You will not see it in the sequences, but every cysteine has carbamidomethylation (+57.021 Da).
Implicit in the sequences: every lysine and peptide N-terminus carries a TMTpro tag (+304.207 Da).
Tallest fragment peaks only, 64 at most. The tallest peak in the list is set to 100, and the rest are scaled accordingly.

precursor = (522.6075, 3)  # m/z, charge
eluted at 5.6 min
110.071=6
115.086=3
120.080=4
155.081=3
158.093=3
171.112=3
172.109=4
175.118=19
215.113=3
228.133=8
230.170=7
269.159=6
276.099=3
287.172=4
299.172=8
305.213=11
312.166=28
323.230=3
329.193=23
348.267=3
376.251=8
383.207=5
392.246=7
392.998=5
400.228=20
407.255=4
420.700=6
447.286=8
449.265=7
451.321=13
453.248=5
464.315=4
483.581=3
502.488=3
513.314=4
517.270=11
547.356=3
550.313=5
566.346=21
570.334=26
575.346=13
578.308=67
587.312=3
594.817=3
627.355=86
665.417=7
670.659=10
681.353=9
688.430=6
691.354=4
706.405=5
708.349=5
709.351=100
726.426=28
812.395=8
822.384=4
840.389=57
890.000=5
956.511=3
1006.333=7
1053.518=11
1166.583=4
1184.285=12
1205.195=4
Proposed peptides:
1) SGEMMVGGLAPGR 0.99
Modifications: only the fixed ones; Formula: C59[13C]7H113N17[15N]2O20S2; Calculated monoisotopic mass: 1564.8026 Da; Precursor error: -1.2 ppm; Backbone bonds with an ion: 11 of 12; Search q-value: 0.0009; Protein: Glial fibrillary acidic protein (GFAP, P14136); Protein positions: 17-29; Species: Homo sapiens
Peak labels:
ion	m/z
y(1)	175.118
y(3)	329.193
y(4)	400.228
y(5)	513.314
y(6)	570.334
y(7)	627.355
y(8)	726.426
b(1)	392.246
b(2)	449.265
b(3)	578.308
b(4)	709.351
b(5)	840.389
b(9)	1166.583
y(1)-NH3	158.093
y(2)-NH3	215.113
y(3)-NH3	312.166
y(4)-NH3	383.207
b(5)-H2O	822.384
a(3)	550.313
a(4)	681.353
a(5)	812.395
PG internal	155.081
GL internal	171.112
GGL internal	228.133
GGLA internal	299.172
whole tag	305.213

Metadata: Sample species: Homo sapiens. Sample conditions: run type: fraction series; material: spinal cord tissue; extract: high-pH reversed-phase peptide fraction; fraction: 86. Digestion was done with trypsin. Which instrument and fragmentation? Orbitrap Astral and HCD.